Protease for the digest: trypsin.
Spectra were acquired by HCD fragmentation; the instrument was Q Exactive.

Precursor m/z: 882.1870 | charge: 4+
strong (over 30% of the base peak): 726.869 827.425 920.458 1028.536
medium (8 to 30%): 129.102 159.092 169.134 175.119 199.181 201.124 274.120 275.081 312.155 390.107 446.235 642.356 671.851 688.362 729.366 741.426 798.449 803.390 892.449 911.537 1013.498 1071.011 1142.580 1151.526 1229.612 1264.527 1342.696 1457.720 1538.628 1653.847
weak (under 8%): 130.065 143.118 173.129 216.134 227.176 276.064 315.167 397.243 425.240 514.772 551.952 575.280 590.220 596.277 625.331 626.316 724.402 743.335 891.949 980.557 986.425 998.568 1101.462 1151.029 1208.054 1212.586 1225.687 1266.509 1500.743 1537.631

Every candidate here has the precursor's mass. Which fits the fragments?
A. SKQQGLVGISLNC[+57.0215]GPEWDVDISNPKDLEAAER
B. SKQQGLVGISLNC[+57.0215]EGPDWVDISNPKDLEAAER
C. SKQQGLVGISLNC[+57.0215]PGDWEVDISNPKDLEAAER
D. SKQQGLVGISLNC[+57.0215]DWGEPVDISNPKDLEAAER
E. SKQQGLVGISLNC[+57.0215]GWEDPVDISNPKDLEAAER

It is D, SKQQGLVGISLNC[+57.0215]DWGEPVDISNPKDLEAAER.

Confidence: high, 99%
Annotation:
175.119  y1 +R
446.235  y4 +AAE
575.280  y5 +E
688.362  y6 +L
803.390  y7 +D
1028.536  y9 +PK
514.772  y9(2+)
1142.580  y10 +N
1229.612  y11 +S
1342.696  y12 +I
671.851  y12(2+)
1457.720  y13 +D
729.366  y13(2+)
1653.847  y15 +PV
827.425  y15(2+)
551.952  y15(3+)
891.949  y16(2+) +E
920.458  y17(2+) +G
1013.498  y18(2+) +W
1071.011  y19(2+) +D
1151.029  y20(2+) +C[+57.0215]
1208.054  y21(2+) +N
216.134  b2 +SK
642.356  b6
741.426  b7 +V
798.449  b8 +G
911.537  b9 +I
998.568  b10 +S
1225.687  b12 +LN
1500.743  b14 +C[+57.0215]D
1212.586  y11-NH3
625.331  b6-NH3
724.402  b7-NH3
980.557  b10-H2O
173.129  int IS-CO
201.124  int IS
275.081  int NC[+57.0215]
276.064  int C[+57.0215]D
312.155  int PVD
315.167  int SLN
390.107  int NC[+57.0215]D
425.240  int PVDI
626.316  int PVDISN
159.092  imm. W
892.449  y16(2+)+i
1151.526  y20(2+)+i